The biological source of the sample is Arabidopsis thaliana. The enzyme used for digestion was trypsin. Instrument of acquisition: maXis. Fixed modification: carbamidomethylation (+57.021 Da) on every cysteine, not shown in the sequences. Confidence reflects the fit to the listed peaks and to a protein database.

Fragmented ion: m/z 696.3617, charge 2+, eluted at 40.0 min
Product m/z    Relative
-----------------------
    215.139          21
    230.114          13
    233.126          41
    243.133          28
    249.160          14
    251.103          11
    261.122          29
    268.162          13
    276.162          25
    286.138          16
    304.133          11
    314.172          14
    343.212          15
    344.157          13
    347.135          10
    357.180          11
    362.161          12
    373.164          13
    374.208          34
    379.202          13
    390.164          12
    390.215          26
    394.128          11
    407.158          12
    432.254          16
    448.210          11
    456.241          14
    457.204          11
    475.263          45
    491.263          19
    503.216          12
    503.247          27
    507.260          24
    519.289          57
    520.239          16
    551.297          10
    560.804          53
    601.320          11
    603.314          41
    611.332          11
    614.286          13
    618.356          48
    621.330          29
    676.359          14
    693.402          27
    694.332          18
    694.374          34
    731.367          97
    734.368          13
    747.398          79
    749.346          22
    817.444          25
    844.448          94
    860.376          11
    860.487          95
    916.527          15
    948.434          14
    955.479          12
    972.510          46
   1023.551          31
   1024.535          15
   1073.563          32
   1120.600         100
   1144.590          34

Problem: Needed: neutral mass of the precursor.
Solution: 1390.709 Da; that is (m/z − 1.00728) times 2.

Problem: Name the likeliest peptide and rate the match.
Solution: AAEPYLEVSGVTR
Probability correct: 0.99

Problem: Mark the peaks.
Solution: 276.162 (y2) | 374.208 (y7++) | 390.164 (internal EPY) | 432.254 (y4) | 503.247 (internal EPYL) | 519.289 (y5) | 560.804 (y10++) | 601.320 (y6-NH3) | 618.356 (y6) | 747.398 (y7) | 860.487 (y8) | 1023.551 (y9) | 1120.600 (y10)

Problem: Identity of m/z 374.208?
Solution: The ion at m/z 374.208 is y7++, corresponding to the last 7 residues (EVSGVTR), charge 2+.

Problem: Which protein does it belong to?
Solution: T23E23.25 (At1g24095, Q9LR85), residues 110 to 122 (shared; other genes: 2).

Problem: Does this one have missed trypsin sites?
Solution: It has none.